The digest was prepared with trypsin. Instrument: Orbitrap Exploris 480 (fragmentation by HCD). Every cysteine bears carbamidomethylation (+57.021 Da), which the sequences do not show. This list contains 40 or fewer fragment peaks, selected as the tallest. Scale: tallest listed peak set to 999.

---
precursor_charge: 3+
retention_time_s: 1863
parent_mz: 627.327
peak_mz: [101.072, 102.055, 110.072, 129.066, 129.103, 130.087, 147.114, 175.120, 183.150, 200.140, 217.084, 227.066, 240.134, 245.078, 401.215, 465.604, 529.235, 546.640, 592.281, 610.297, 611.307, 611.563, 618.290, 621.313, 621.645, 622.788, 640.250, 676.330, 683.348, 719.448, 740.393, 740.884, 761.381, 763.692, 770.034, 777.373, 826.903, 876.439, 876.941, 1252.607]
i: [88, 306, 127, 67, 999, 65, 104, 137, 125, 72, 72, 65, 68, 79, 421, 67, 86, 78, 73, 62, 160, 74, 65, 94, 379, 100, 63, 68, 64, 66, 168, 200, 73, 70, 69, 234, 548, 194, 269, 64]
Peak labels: 175.120 (y1 +R); 401.215 (y3 +PE); 676.330 (y11²⁺); 777.373 (y13²⁺ +SD); 826.903 (y14²⁺ +V); 876.439 (y15²⁺ +V); 740.393 (b13²⁺); 621.313 (precursor-H2O³⁺); 621.645 (precursor-NH3³⁺); 102.055 (imm. E); 110.072 (imm. H); 876.941 (y15²⁺ M+1)
Best match: KVVSDAVHKREDDPER 90%
Calculated monoisotopic mass: 1878.9548 Da | Share of listed intensity explained: 48% | Bonds covered: 6 of 15 | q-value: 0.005 | Precursor neutral mass: 1878.959 Da